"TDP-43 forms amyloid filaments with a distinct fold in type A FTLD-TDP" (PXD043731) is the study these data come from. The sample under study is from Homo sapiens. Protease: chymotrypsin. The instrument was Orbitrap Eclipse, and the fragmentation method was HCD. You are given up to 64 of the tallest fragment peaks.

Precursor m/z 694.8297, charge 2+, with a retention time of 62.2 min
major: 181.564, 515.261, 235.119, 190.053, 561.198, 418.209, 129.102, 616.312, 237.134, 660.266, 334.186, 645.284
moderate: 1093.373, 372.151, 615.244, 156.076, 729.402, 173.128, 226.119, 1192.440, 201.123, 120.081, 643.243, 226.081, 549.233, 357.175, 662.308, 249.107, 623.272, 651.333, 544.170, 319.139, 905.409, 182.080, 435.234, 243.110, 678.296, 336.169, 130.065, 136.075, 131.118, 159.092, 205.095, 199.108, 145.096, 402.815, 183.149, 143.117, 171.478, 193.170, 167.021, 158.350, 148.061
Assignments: 182.080 y1 +Y; 418.209 y3 +HV; 515.261 y4 +P; 616.312 y5 +T; 190.053 b1 +[+42.0106]-M[+15.9949]; 561.198 b4 +ENQ; 660.266 b5 +V; 544.170 b4-NH3; 643.243 b5-NH3; 334.186 PHV internal; 336.169 TPH internal; 372.151 ENQ internal; 435.234 TPHV internal; 136.075 immonium Y
Interpretation: [+42.0106]-M[+15.9949]ENQVLTPHVY, 0.99
PTMs: acetylation on the N-terminus and oxidation on M1 | Calculated monoisotopic mass: 1387.6442 Da | Precursor error: +0.5 ppm | Explained intensity: 39% | Bond coverage: 7 of 10 | From protein: Very-long-chain (3R)-3-hydroxyacyl-CoA dehydratase 3 (HACD3, Q9P035) | Residues: 1-11 | Taxon: Homo sapiens | Measured neutral mass: 1387.645 Da | Order taken from the database: E2-Q4, H9-V10